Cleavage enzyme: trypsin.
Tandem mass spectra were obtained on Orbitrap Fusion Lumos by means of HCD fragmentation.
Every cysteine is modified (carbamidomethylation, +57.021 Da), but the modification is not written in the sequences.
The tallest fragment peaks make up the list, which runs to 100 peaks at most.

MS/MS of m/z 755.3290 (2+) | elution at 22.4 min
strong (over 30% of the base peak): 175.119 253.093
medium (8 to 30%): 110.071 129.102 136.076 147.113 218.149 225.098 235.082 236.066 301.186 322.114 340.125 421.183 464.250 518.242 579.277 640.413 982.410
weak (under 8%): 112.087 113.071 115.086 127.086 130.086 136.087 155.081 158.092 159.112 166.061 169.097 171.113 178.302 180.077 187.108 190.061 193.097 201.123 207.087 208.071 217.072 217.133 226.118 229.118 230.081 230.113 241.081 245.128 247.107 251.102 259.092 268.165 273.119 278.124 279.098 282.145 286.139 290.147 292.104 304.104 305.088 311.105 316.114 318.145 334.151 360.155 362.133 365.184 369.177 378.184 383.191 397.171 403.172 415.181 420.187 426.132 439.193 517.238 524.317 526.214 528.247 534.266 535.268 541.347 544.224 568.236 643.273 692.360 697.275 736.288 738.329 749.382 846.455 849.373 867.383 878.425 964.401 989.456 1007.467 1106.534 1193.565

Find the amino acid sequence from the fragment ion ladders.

A neutral mass of 1508.643 Da follows from the precursor at m/z 755.3290 with charge 2+.

y ladder (C-terminus first), start = water + proton (19.018):
y1 147.113: +128.095 = K
y2 218.149: +71.036 = A
y3 365.184: +147.035 = M(+15.99)
y4 528.247: +163.063 = Y
y5 643.273: +115.026 = D
Remainder from the last y ion to MH+: 866.38 = unidentified residues

b series, read from the N-terminus, beginning at a proton (1.007):
b2 253.093: +252.086 = a mass that would fit D + H
b3 340.125: +87.032 = S
b4 439.193: +99.068 = V
b5 568.236: +129.043 = E
b6 697.275: +129.039 = E
b8 867.383: +170.108 = a mass that would fit A + V, or G + L/I
b9 982.410: +115.027 = D

Together the steps give {252.086}SVEE{170.108}DYM(ox)AK, with each open stretch written as its mass.

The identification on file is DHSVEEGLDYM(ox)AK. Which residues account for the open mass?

252.086 = DH (calculated 252.086)
170.108 = GL (calculated 170.106)
The peptide's calculated mass is 1508.645 Da.

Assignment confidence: very high
Marked peaks: y1 147.113; y2 218.149; y3 365.184; y4 528.247; y5 643.273; b2 253.093; b3 340.125; b4 439.193; b5 568.236; b6 697.275; b8 867.383; b9 982.410; y1-H2O 129.102; y1-NH3 130.086; y2-NH3 201.123; y3-CH4SO 301.186; y4-CH4SO 464.250; y5-CH4SO 579.277; y6-CH4SO 692.360; y7-CH4SO 749.382; y8-CH4SO 878.425; y9-CH4SO 1007.467; y10-CH4SO 1106.534; y11-CH4SO 1193.565; b2-H2O 235.082; b3-H2O 322.114; b4-H2O 421.183; b7-H2O 736.288; b8-H2O 849.373; b9-H2O 964.401; a2 225.098; int SV-CO 159.112; int SV-H2O 169.097; int GL 171.113; int SV 187.108; int VE 229.118; int EE-H2O 241.081; int DY-CO 251.102; int EE 259.092; int DY 279.098; int GLD 286.139; int YM(ox) 311.105; int EEG 316.114; int VEEG 415.181; int DYM(ox) 426.132; immonium H 110.071; immonium Y 136.076